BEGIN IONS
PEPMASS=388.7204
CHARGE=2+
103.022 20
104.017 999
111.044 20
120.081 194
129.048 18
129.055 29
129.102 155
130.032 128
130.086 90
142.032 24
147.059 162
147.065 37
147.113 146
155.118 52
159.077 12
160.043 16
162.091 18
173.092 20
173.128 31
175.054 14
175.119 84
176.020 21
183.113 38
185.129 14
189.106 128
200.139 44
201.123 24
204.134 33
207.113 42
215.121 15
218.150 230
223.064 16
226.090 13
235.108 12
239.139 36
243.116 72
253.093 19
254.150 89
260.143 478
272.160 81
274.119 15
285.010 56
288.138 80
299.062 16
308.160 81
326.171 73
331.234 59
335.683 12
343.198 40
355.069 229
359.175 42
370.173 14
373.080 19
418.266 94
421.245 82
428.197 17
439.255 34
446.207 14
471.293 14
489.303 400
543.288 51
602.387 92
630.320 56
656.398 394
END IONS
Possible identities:
* C(+71.04)LASIAK (good)
Mods: propionamide on C1
Chemical formula: C33H61N9O10S
Calculated mass: 775.4262 Da
Mass error: +0.0 ppm
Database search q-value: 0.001
Protein match: Serotransferrin (TF, Q29443)
Residues: 663-669
Precursor neutral mass: 775.426 Da
Order not fixed by the main ion series: none
Ion assignments: {"y1-H2O+": 129.102, "y1-NH3+": 130.086, "a1+": 147.059, "y1+": 147.113, "y2-H2O+": 200.139, "y2-NH3+": 201.123, "y2+": 218.150, "internal-LAS-H2O": 254.150, "a2+": 260.143, "internal-LAS": 272.160, "b2+": 288.138, "y3+": 331.234, "internal-ASIA": 343.198, "b3+": 359.175, "y4+": 418.266, "b4-H2O+": 428.197, "b4+": 446.207, "y5-H2O+": 471.293, "y5+": 489.303, "y6+": 602.387}

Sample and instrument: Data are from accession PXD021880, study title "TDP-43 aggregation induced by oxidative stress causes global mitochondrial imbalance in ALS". The analysed material came from Mus musculus. The enzyme used for digestion was trypsin. Measurements were performed with Q Exactive HF as the instrument. Fragment m/z values are singly charged equivalents where a charge could be assigned, and as recorded otherwise.